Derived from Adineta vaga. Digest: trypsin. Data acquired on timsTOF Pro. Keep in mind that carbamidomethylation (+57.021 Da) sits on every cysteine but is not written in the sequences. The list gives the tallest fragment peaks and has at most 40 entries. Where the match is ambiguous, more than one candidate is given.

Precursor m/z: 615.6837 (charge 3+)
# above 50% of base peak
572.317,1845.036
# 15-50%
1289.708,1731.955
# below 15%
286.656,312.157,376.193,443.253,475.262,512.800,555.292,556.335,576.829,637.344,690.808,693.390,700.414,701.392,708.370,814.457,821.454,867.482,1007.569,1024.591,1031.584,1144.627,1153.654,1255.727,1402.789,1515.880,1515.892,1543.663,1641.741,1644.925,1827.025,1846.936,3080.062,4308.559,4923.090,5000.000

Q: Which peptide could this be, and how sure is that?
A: LSELIHGAPINKPVSNR
Probability correct: 99%
Other candidates: -

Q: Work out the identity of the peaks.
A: 1845.036 -> p; 572.317 -> y5; 1289.708 -> y12; 1731.955 -> y16; 821.454 -> b8; 1644.925 -> y15; 814.457 -> y7; 1515.880 -> y14; 1402.789 -> y13; 576.829 -> y11^2; 1024.591 -> y9; 700.414 -> y6; 475.262 -> y4; 693.390 -> b6; 443.253 -> b4; 1031.584 -> b10; 512.800 -> y9^2; 376.193 -> y3; 1007.569 -> y9-17; 1255.727 -> b12-18; 312.157 -> b3-18; 556.335 -> b5; 555.292 -> y5-17

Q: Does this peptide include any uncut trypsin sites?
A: No missed cleavages.

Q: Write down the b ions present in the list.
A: b4, b5, b6, b8 and b10.

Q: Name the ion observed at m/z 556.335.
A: m/z 556.335 corresponds to b5, i.e. the first 5 residues (LSELI), charge 1+.